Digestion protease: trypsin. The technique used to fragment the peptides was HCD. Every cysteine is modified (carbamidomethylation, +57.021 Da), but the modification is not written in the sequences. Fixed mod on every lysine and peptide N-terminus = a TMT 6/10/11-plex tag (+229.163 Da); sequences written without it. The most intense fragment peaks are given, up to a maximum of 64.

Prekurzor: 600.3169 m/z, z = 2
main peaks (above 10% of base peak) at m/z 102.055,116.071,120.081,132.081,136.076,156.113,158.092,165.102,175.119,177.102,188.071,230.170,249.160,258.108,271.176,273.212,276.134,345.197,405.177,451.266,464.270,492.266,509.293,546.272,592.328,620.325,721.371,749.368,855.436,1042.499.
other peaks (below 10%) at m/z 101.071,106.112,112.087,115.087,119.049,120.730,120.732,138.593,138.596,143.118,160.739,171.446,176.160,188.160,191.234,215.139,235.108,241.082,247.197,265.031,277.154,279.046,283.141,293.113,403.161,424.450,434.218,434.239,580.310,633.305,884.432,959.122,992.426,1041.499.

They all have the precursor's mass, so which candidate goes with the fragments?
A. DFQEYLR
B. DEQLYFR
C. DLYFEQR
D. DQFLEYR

Option A. Looking at matched b and y ions, we get 8 for A, 3 for B, 3 for C and 5 for D.

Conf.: 0.95
Peaks accounted for: imm. Q 101.071, imm. E 102.055, imm. R-NH3 112.087, imm. F 120.081, imm. Y 136.076, y1-NH3 158.092, y1 175.119, tag ion 230.170, internal YL-CO 249.160, internal QE 258.108, y2-NH3 271.176, internal FQ 276.134, internal YL 277.154, internal EY 293.113, b1 345.197, internal FQE 405.177, y3-NH3 434.239, y3 451.266, a2 464.270, b2 492.266, y4 580.310, a3 592.328, b3 620.325, a4 721.371, b4 749.368, y6 855.436